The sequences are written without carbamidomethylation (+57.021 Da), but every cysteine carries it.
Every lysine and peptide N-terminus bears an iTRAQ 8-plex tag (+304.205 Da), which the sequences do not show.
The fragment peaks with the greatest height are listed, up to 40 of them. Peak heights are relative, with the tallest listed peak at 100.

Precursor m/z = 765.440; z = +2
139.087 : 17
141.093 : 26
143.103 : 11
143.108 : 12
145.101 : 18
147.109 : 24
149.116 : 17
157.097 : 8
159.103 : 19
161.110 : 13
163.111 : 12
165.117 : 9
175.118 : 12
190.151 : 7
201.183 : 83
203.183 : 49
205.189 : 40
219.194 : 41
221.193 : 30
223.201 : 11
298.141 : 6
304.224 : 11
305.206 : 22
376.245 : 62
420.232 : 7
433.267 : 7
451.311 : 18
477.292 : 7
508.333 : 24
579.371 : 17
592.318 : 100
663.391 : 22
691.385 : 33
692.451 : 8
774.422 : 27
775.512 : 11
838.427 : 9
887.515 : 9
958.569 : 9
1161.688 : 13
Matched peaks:
b1+ 376.245
y1+ 451.311
b2+ 477.292
y2+ 508.333
y3+ 579.371
b3+ 592.318
a4+ 663.391
b4+ 691.385
y4+ 692.451
b5-CH4SO+ 774.422
b5+ 838.427
Top hit: ATDVM[Oxidation]LAGK 99%
Mods: oxidation on M5
Formula: C52[13C]14H116N16[15N]2O20S
Theoretical neutral mass: 1528.8744 Da
Backbone bonds with an ion: 8 of 8
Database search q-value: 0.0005
From protein: Adenosylhomocysteinase (PHATRDRAFT_18319, B7FT14)
Species: Phaeodactylum tricornutum
Neutral mass: 1528.865 Da
Residues the ladder does not order: none

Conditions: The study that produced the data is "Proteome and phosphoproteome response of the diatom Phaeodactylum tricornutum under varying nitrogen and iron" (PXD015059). The origin of the sample is Phaeodactylum tricornutum. The sample: material: cells. The enzyme used for digestion was trypsin. Acquisition instrument: LTQ Orbitrap Velos.